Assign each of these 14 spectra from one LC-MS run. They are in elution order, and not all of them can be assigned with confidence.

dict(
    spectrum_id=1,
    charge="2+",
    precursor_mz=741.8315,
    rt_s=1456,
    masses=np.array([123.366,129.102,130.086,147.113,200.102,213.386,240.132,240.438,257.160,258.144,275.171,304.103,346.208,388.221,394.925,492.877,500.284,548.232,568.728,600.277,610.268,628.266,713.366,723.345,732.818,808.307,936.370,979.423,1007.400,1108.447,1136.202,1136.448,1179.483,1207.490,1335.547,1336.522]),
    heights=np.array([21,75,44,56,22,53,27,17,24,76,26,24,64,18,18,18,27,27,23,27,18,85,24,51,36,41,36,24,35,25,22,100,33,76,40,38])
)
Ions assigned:
147.113	y1
275.171	y2
346.208	y3
548.232	b4
808.307	b6
936.370	b7
1007.400	b8
1136.448	b9
568.728	b9(2+)
1207.490	b10
1335.547	b11
129.102	y1-H2O
130.086	y1-NH3
257.160	y2-H2O
258.144	y2-NH3
732.818	precursor-NH3(2+)
200.102	internal QA
Matches:
- MREMMEQAEAQK as its M+1 isotope, 99%

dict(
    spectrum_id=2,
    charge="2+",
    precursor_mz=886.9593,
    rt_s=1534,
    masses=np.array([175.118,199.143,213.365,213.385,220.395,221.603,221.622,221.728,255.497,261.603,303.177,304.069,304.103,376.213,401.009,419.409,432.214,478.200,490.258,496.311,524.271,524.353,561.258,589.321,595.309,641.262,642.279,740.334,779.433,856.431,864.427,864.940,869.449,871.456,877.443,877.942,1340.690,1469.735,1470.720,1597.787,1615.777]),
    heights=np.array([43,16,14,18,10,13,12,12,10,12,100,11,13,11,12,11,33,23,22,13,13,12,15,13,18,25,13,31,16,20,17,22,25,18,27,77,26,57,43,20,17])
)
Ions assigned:
175.118	y1
303.177	y2
432.214	y3
561.258	y4
199.143	b2
595.309	b6
779.433	b8
1340.690	b12
1469.735	b13
1597.787	b14
877.443	precursor-H2O(2+)
877.942	precursor-NH3(2+)
Matches:
- VVASHTAIFREEEQR as its M+1 isotope, 99%

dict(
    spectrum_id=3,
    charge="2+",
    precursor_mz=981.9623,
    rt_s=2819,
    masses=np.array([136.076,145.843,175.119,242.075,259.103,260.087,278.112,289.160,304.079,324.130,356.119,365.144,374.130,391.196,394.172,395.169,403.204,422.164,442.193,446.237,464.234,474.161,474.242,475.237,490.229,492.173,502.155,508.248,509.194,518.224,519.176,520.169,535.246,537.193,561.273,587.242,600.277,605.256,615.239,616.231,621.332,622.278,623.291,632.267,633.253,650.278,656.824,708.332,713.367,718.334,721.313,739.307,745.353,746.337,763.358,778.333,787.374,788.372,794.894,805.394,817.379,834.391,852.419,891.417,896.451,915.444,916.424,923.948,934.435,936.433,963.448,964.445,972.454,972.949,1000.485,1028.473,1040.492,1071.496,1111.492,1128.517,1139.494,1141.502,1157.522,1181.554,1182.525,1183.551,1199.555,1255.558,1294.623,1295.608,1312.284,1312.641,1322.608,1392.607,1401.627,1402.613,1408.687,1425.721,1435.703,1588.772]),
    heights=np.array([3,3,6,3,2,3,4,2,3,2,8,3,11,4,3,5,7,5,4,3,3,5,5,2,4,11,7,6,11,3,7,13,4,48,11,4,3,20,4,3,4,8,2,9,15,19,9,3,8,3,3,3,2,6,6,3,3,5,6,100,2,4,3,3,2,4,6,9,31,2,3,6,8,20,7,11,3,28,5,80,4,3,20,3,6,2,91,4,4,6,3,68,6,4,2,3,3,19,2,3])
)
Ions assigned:
175.119	y1
289.160	y2
403.204	y3
474.242	y4
561.273	y5
805.394	y7
934.435	y8
1071.496	y9
1128.517	y10
1199.555	y11
600.277	y11(2+)
1312.641	y12
656.824	y12(2+)
1425.721	y13
713.367	y13(2+)
1588.772	y14
794.894	y14(2+)
923.948	y17(2+)
260.087	b3
374.130	b4
537.193	b5
650.278	b6
763.358	b7
834.391	b8
891.417	b9
1028.473	b10
1157.522	b11
1401.627	b13
787.374	y7-H2O
788.372	y7-NH3
916.424	y8-H2O
1111.492	y10-NH3
1181.554	y11-H2O
1182.525	y11-NH3
1294.623	y12-H2O
1295.608	y12-NH3
1408.687	y13-NH3
242.075	b3-H2O
356.119	b4-H2O
519.176	b5-H2O
520.169	b5-NH3
632.267	b6-H2O
633.253	b6-NH3
745.353	b7-H2O
746.337	b7-NH3
817.379	b8-NH3
509.194	a5
622.278	a6
1000.485	a10
972.454	precursor-H2O(2+)
972.949	precursor-NH3(2+)
259.103	internal GSN
278.112	internal NY
324.130	internal GHE
365.144	internal SNY
391.196	internal NYI
395.169	internal AGHE
422.164	internal GSNY
136.076	imm. Y
Matches:
- DGSNYIIAGHEPFSANNR as its M+1 isotope, 99%

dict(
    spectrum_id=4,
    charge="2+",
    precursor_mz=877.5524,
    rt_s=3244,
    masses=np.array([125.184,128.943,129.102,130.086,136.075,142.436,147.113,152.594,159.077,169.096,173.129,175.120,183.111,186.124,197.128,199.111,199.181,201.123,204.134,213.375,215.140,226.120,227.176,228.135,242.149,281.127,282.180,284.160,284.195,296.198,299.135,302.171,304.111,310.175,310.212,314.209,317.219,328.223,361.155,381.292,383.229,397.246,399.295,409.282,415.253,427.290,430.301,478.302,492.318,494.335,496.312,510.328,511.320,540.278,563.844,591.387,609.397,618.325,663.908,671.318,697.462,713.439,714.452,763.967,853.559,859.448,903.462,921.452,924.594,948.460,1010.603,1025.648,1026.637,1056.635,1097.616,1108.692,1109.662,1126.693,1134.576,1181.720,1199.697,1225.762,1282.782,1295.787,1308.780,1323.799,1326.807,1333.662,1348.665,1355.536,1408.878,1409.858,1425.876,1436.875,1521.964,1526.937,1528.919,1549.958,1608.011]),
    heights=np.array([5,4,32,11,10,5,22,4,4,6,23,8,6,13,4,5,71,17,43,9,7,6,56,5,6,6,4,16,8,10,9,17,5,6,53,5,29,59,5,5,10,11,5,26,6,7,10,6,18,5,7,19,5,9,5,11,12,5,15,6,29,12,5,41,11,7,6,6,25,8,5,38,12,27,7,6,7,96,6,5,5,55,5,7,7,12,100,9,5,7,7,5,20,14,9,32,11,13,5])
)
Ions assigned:
147.113	y1
204.134	y2
317.219	y3
430.301	y4
697.462	y7
853.559	y8
924.594	y9
1025.648	y10
1126.693	y11
563.844	y11(2+)
1225.762	y12
1326.807	y13
663.908	y13(2+)
1425.876	y14
713.439	y14(2+)
1526.937	y15
763.967	y15(2+)
227.176	b2
328.223	b3
427.290	b4
1056.635	b10
1323.799	b13
1436.875	b14
1549.958	b15
129.102	y1-H2O
130.086	y1-NH3
186.124	y2-H2O
1108.692	y11-H2O
1109.662	y11-NH3
1308.780	y13-H2O
310.212	b3-H2O
409.282	b4-H2O
510.328	b5-H2O
609.397	b6-H2O
199.181	a2
399.295	a4
1408.878	a14
1521.964	a15
173.129	internal TV-CO
183.111	internal TV-H2O
197.128	internal IT-H2O
201.123	internal TV
215.140	internal IT
284.160	internal TVT-H2O
284.195	internal GII
296.198	internal ITV-H2O
302.171	internal TVT
314.209	internal ITV
415.253	internal ITVT
494.335	internal PGIII
Matches:
- LITVTVTTARPGIIIGK as its M+1 isotope, 99%

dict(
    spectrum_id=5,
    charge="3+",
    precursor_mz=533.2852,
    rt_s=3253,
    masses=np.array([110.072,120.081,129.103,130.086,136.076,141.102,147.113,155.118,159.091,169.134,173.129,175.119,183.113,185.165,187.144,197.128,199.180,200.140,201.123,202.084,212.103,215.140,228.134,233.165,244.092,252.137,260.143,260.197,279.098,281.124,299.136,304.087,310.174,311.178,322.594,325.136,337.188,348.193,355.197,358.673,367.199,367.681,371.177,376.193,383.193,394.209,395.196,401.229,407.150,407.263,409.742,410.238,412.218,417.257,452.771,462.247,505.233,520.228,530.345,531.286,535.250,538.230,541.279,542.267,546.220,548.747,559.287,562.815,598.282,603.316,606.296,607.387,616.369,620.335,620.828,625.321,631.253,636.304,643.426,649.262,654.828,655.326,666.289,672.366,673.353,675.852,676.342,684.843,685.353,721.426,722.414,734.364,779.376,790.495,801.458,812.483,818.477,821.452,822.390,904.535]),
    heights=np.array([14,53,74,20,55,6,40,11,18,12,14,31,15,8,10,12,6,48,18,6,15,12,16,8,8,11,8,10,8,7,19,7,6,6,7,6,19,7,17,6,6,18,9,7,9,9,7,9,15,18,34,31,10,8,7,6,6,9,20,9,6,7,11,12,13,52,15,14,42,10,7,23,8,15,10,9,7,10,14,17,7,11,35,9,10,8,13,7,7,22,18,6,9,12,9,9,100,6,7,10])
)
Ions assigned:
147.113	y1
260.197	y2
407.263	y3
607.387	y5
721.426	y6
818.477	y7
409.742	y7(2+)
260.143	b2
212.103	b3(2+)
538.230	b4
666.289	b5
779.376	b6
129.103	y1-H2O
130.086	y1-NH3
801.458	y7-NH3
401.229	y7-NH3(2+)
520.228	b4-H2O
649.262	b5-NH3
325.136	b5-NH3(2+)
281.124	internal PNS-H2O
299.136	internal PNS
348.193	internal SLF
412.218	internal IPNS
535.250	internal KYDQ
559.287	internal PNSLF
120.081	imm. F
136.076	imm. Y
Matches:
- MKYDQIPNSLFIK as its M+1 isotope, 99%

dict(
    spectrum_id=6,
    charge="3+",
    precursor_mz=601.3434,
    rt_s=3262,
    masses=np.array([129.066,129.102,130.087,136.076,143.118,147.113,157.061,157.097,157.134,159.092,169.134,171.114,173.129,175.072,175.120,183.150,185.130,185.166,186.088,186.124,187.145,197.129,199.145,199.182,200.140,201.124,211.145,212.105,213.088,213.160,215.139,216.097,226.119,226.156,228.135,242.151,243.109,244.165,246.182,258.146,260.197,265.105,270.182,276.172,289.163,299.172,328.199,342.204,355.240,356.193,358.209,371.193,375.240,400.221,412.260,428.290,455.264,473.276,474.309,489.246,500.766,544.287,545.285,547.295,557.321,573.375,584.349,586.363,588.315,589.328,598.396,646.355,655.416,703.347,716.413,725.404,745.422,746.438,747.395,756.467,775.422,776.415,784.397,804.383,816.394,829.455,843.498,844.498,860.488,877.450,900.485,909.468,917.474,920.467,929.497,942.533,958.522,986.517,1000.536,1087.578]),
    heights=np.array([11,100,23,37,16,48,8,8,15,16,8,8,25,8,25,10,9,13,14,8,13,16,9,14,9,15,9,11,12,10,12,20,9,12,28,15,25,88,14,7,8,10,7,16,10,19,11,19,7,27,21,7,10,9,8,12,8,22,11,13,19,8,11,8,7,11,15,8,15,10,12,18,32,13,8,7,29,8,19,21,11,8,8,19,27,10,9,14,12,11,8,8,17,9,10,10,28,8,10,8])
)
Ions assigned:
147.113	y1
244.165	y2
428.290	y4
598.396	y6
655.416	y7
756.467	y8
843.498	y9
958.522	y10
276.172	b2
375.240	b3
474.309	b4
573.375	b5
745.422	b7
844.498	b8
129.102	y1-H2O
130.087	y1-NH3
226.156	y2-H2O
358.209	b3-NH3
216.097	internal TGG
228.135	internal GGI
242.151	internal GIA
299.172	internal GGIA
371.193	internal VVDG
Matches:
- FKVVVDGVN[Deamidated]STGGIAIPK, 70%
- FKVVVDGVNSTGGIAIPK as its M+1 isotope, 20%
A deamidated peptide is hard to tell from a heavier isotope of the unmodified one.

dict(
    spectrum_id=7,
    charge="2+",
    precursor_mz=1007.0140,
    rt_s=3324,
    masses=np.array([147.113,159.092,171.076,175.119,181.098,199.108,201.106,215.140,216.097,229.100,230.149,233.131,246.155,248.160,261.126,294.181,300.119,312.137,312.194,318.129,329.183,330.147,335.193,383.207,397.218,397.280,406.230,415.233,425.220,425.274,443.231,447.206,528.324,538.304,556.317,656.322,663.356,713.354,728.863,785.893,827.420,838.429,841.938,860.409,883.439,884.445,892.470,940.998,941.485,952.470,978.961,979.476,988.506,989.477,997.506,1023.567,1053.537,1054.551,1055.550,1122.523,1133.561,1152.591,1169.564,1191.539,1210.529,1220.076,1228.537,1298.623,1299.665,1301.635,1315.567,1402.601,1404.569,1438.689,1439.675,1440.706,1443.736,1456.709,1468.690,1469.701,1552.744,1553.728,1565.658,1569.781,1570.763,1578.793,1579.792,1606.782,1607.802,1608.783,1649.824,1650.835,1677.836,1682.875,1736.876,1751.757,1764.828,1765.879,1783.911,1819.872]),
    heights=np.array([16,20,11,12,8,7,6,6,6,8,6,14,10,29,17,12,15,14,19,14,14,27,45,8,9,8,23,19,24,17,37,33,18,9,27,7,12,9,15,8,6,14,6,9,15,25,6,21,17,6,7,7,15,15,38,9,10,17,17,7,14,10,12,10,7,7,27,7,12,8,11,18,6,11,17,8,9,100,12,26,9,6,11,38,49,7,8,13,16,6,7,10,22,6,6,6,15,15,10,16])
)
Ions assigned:
147.113	y1
248.160	y2
335.193	y3
406.230	y4
656.322	y6
713.354	y7
860.409	y8
1456.709	y13
728.863	y13(2+)
1569.781	y14
1682.875	y15
841.938	y15(2+)
1783.911	y16
892.470	y16(2+)
940.998	y17(2+)
229.100	b2
330.147	b3
443.231	b4
556.317	b5
1023.567	b9
1152.591	b10
1299.665	b11
1443.736	b13
1606.782	b14
1677.836	b15
1764.828	b16
230.149	y2-H2O
1438.689	y13-H2O
1439.675	y13-NH3
1552.744	y14-NH3
1765.879	y16-H2O
312.137	b3-H2O
425.220	b4-H2O
538.304	b5-H2O
201.106	a2
528.324	a5
1578.793	a14
1736.876	a16
997.506	precursor-H2O(2+)
181.098	internal PT-H2O
199.108	internal PT
215.140	internal TI
294.181	internal PTI-H2O
312.194	internal PTI
425.274	internal PTII
1579.792	a14 13C
Matches:
- MPTIIPVRDEFGSYASTK as its M+1 isotope, 99%

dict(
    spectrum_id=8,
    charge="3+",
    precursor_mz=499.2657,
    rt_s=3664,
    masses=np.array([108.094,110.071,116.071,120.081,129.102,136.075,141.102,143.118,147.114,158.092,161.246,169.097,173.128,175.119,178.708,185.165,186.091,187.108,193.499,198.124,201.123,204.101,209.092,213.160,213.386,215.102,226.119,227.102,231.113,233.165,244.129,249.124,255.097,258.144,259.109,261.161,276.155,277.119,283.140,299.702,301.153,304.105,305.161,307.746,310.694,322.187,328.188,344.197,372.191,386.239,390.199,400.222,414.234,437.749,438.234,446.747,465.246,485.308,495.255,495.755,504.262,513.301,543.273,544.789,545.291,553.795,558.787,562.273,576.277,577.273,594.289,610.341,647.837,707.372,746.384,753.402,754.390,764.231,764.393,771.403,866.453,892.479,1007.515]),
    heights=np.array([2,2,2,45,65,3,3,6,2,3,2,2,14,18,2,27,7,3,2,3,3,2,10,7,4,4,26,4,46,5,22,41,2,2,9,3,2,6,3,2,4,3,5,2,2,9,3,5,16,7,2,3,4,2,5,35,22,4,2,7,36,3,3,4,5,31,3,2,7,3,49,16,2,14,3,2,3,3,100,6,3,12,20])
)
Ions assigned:
175.119	y1
322.187	y2
465.246	y3
594.289	y4
707.372	y5
764.393	y6
446.747	y7(2+)
1007.515	y8
504.262	y8(2+)
553.795	y9(2+)
610.341	y10(2+)
277.119	b2
390.199	b3
158.092	y1-NH3
305.161	y2-NH3
576.277	y4-H2O
746.384	y6-H2O
438.234	y7-NH3(2+)
495.255	y8-H2O(2+)
544.789	y9-H2O(2+)
259.109	b2-H2O
372.191	b3-H2O
771.403	b7-H2O
249.124	a2
185.165	internal LV-CO
187.108	internal VD-CO
213.160	internal LV
215.102	internal VD
233.165	internal FL-CO
244.129	internal DK
261.161	internal FL
301.153	internal DKG
328.188	internal LVD
414.234	internal DKGI
120.081	imm. F
545.291	y9-H2O(2+) 13C
Matches:
- EFLVDKGIEE[Methyl]FR, 90%
Precursor mass error: +2.3 ppm

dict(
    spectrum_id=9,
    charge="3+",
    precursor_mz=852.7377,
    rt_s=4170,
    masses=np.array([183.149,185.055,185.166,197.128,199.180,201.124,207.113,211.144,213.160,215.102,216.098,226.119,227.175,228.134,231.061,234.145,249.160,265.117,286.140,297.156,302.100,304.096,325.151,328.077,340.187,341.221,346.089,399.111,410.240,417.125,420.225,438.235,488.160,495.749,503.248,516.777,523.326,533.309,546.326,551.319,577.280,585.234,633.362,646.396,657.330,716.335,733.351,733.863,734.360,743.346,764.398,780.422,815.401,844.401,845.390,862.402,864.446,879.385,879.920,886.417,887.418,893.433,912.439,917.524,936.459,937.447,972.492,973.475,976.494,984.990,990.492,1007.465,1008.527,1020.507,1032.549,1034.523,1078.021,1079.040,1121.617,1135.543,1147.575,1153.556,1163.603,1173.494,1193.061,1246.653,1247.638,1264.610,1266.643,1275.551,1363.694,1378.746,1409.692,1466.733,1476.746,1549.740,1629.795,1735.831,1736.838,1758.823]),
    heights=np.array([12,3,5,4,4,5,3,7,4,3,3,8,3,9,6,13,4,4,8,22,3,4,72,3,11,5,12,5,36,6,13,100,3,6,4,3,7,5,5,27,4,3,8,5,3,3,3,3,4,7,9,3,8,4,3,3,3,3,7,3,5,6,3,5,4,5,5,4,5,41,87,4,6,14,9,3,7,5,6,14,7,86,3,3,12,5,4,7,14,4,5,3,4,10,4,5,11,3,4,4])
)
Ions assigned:
234.145	y2
420.225	y3
533.309	y4
646.396	y5
917.524	y7
1032.549	y8
516.777	y8(2+)
1147.575	y9
1246.653	y10
1409.692	y11
1466.733	y12
733.863	y12(2+)
1629.795	y13
815.401	y13(2+)
1758.823	y14
879.920	y14(2+)
936.459	y15(2+)
984.990	y16(2+)
1020.507	y17(2+)
1078.021	y18(2+)
1135.543	y19(2+)
1193.061	y20(2+)
286.140	b3
302.100	internal N[Deamidated]DA
340.187	internal PLE
346.089	internal DN[Deamidated]D
417.125	internal DN[Deamidated]DA
503.248	internal PLEY
734.360	y12(2+) 13C
Matches:
- AVDN[Deamidated]DAPLEYGYVDDRDILWSK as its M+1 isotope, 90%

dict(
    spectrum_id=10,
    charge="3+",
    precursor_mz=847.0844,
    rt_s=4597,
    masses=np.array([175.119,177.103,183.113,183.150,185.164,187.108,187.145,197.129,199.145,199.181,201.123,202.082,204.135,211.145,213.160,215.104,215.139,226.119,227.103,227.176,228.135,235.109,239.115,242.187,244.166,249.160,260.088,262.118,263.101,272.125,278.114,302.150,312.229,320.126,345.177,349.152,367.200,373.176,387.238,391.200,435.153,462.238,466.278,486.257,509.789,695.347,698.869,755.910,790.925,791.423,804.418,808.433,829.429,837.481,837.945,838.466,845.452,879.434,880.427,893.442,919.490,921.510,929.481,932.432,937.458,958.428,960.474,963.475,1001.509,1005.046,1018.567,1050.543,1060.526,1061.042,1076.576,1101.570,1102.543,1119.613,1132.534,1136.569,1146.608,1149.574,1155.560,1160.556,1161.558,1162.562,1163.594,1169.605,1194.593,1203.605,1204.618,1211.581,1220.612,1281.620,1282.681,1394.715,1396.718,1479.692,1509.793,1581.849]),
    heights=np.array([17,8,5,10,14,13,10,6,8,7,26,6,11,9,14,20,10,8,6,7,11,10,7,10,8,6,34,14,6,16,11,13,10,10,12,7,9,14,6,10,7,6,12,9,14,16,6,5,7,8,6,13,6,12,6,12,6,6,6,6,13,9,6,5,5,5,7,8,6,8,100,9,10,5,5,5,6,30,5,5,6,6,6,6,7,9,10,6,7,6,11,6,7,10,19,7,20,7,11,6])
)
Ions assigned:
175.119	y1
466.278	y3
695.347	y5
808.433	y6
921.510	y7
1018.567	y8
509.789	y8(2+)
1119.613	y9
1282.681	y10
1396.718	y11
698.869	y11(2+)
1509.793	y12
790.925	y13(2+)
929.481	y15(2+)
1060.526	y17(2+)
1162.562	y19(2+)
215.104	b2
272.125	b3
1211.581	y20-NH3(2+)
187.108	a2
320.126	internal N[Deamidated]GF
349.152	internal NYA
391.200	internal LNY
435.153	internal N[Deamidated]GFD
462.238	internal NYAL
791.423	y13(2+) 13C
Matches:
- VN[Deamidated]GFDFNYALNYTPLINDKYR as its M+1 isotope, 90%

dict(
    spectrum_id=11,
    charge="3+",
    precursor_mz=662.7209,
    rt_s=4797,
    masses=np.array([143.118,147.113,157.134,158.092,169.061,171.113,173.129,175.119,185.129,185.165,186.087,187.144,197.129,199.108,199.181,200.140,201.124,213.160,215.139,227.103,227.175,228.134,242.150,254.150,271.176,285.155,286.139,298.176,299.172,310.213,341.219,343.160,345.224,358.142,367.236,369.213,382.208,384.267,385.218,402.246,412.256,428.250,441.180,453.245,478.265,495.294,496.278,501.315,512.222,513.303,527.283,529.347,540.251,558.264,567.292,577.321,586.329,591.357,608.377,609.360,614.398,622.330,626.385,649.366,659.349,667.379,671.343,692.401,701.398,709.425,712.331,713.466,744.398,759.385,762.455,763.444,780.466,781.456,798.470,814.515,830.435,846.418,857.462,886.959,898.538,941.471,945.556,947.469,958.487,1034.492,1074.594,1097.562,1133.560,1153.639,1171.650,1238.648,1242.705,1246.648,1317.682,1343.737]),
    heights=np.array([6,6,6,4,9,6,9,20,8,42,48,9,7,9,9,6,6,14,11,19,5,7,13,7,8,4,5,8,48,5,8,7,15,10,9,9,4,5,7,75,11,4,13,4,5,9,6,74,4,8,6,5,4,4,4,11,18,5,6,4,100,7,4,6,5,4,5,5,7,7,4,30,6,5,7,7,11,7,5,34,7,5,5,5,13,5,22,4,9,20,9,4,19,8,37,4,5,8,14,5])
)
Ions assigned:
175.119	y1
345.224	y3
402.246	y4
186.087	b2
299.172	b3
412.256	b4
513.303	b5
626.385	b6
798.470	b8
385.218	y4-NH3
169.061	b2-NH3
495.294	b5-H2O
496.278	b5-NH3
608.377	b6-H2O
609.360	b6-NH3
709.425	b7-H2O
780.466	b8-H2O
1238.648	b12-H2O
158.092	a2
271.176	a3
228.134	internal IGG
341.219	internal NLL
358.142	internal PEM
671.343	internal PEMTVL
Matches:
- ANLLTLTAPEMTVLIGGLR as its M+3 isotope, 95%
- ANLLTLTAPEMTLVIGGLR as its M+3 isotope, 5%
Two adjacent residues could be the other way round.

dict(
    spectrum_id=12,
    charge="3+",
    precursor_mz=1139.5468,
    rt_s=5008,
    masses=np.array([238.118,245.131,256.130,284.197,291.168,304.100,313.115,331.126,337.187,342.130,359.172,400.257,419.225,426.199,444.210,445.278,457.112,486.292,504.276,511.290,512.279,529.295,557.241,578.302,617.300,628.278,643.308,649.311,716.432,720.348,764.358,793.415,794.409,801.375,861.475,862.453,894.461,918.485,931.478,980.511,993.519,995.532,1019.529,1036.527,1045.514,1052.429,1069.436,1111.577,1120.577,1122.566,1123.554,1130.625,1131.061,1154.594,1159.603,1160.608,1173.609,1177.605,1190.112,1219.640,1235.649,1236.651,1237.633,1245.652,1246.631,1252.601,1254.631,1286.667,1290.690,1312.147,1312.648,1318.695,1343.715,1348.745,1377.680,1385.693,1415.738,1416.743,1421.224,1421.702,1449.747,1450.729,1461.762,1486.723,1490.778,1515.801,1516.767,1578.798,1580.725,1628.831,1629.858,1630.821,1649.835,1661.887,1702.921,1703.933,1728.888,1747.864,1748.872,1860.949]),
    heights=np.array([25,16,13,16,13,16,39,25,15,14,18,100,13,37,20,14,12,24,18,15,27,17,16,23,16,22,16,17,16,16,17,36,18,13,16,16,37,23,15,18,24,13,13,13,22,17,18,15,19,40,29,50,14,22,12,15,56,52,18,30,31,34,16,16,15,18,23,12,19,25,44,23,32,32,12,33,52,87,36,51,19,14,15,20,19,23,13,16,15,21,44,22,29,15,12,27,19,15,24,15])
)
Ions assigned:
400.257	y4
529.295	y5
793.415	y7
894.461	y8
993.519	y9
1122.566	y10
1235.649	y11
918.485	y17(2+)
245.131	b2
1069.436	b9
1580.725	b14
511.290	y5-H2O
512.279	y5-NH3
1416.743	y13-NH3
238.118	internal PAS-H2O
256.130	internal PAS
1236.651	y11 13C
Matches:
- IMFNTEDSMPLSVDM[Oxidation]PASVVLEVTYTEPGVK as its M+1 isotope, 85%

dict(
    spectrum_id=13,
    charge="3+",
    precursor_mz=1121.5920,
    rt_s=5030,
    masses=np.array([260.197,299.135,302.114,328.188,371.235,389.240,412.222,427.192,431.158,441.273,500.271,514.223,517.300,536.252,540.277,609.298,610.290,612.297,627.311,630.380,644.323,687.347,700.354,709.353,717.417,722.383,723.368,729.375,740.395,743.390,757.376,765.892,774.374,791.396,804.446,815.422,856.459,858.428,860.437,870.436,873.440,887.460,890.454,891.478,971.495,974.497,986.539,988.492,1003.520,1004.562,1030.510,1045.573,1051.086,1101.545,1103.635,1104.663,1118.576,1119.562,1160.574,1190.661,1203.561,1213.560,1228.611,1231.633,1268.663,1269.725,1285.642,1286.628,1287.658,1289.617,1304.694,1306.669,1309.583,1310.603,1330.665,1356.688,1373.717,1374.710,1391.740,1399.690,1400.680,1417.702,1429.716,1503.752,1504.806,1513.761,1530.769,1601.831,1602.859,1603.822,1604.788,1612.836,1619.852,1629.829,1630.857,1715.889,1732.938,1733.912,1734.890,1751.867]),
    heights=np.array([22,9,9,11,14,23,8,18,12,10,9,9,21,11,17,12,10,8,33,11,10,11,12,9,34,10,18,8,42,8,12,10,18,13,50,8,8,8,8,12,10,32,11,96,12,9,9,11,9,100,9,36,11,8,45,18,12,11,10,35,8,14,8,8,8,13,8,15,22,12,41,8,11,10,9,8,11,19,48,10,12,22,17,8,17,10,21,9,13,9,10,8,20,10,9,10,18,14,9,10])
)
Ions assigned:
260.197	y2
389.240	y3
517.300	y4
630.380	y5
717.417	y6
804.446	y7
891.478	y8
1004.562	y9
1103.635	y10
1190.661	y11
1304.694	y12
1391.740	y13
1504.806	y14
1619.852	y15
1732.938	y16
412.222	b4
627.311	b6
740.395	b7
887.460	b8
974.497	b9
1203.561	b11
1417.702	b13
1530.769	b14
1629.829	b15
371.235	y3-H2O
500.271	y4-NH3
986.539	y9-H2O
1287.658	y12-NH3
1373.717	y13-H2O
1374.710	y13-NH3
1601.831	y15-H2O
1715.889	y16-NH3
609.298	b6-H2O
610.290	b6-NH3
722.383	b7-H2O
723.368	b7-NH3
870.436	b8-NH3
1399.690	b13-H2O
1400.680	b13-NH3
1513.761	b14-NH3
1612.836	b15-NH3
299.135	internal SPN
328.188	internal VLD
427.192	internal PNSQ
441.273	internal LVLD
540.277	internal PNSQI
687.347	internal PNSQIF
Matches:
- ISPNSQIFSNN[Deamidated]TLLVLDLSNSVLSSSLQELK as its M+1 isotope, 60%
- ISPNSQIFSN[Deamidated]NTLLVLDLSNSVLSSSLQELK as its M+1 isotope, 30%

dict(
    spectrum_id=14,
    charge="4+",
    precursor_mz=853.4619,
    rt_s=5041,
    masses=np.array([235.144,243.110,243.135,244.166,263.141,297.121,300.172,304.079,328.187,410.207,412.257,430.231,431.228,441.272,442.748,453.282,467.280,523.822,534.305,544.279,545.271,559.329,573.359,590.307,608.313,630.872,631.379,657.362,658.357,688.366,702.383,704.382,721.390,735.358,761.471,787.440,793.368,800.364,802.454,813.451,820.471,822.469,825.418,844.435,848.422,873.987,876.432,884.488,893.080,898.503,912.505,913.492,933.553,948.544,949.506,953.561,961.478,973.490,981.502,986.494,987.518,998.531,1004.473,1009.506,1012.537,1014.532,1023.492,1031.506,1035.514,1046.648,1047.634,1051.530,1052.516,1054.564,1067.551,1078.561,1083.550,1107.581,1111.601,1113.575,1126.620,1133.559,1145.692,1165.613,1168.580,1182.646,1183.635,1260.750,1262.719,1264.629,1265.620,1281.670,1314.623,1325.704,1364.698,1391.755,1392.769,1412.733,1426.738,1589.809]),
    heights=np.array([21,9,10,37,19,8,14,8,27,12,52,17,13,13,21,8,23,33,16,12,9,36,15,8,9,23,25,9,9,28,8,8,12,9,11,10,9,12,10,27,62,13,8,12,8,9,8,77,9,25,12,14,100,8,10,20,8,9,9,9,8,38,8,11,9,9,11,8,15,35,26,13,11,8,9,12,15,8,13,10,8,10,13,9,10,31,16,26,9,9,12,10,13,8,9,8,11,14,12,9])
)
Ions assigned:
244.166	y2
412.257	y4
559.329	y5
688.366	y6
787.440	y7
884.488	y8
442.748	y8(2+)
998.531	y9
1111.601	y10
1182.646	y11
1412.733	y13
608.313	b6
721.390	b7
820.471	b8
933.553	b9
467.280	b9(2+)
1046.648	b10
523.822	b10(2+)
1145.692	b11
573.359	b11(2+)
1260.750	b12
630.872	b12(2+)
704.382	b13(2+)
981.502	y9-NH3
1165.613	y11-NH3
590.307	b6-H2O
802.454	b8-H2O
243.110	internal GNA
328.187	internal LVD
441.272	internal ILVD
631.379	b12(2+) 13C
Matches:
- IAQAHSLVILVDM[Oxidation]IGNAAYTEALNPVEFPAPK as its M+2 isotope, 80%
- IAQAHSLVILVDM[Oxidation]IGN[Deamidated]AAYTEALNPVEFPAPK as its M+1 isotope, 10%
A deamidated peptide is hard to tell from a heavier isotope of the unmodified one.

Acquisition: This one is from Maribacter sp. MAR_2009_72. Experimental condition: strain: MAR_2009_72 (DSM 29384); material: cells; medium: HaHa_100V with 0.3 g/L casamino acids; treatment: galactose; dose: 2 g/L; time: harvest at OD600 0.25. Digestion was done with trypsin. Recorded with HCD fragmentation (instrument: Q Exactive HF).